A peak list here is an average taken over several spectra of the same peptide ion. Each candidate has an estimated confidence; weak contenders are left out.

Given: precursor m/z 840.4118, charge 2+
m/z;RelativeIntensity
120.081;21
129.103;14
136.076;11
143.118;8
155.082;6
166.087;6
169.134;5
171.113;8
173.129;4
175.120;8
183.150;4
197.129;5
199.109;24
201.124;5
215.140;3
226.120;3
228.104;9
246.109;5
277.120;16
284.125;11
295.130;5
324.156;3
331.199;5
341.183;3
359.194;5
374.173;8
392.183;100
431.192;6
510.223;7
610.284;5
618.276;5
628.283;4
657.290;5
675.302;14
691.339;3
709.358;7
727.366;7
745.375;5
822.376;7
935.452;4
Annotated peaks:
ion	m/z
y1+	166.087
y2+	295.130
y3+	392.183
y5+	618.276
y6+	675.302
y7+	822.376
y8+	935.452
b3+	246.109
b4+	359.194
b8+	745.375
y2-H2O+	277.120
y3-H2O+	374.173
y6-H2O+	657.290
b4-H2O+	341.183
b8-H2O+	727.366
a4+	331.199
GI-CO internal	143.118
GP internal	155.082
GI internal	171.113
TV-CO internal	173.129
TV internal	201.124
GPE internal	284.125
PEP internal	324.156
FGPE internal	431.192
Imm-F	120.081
Suggested sequence: STGIADTVLFGPEPEF, near certain
PTMs: none | Calculated monoisotopic mass: 1678.8090 Da | Share of listed intensity explained: 71% | Bond coverage: 9 of 15 | Organism: Escherichia coli

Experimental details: The specimen is from Escherichia coli. Spectra were acquired by HCD fragmentation.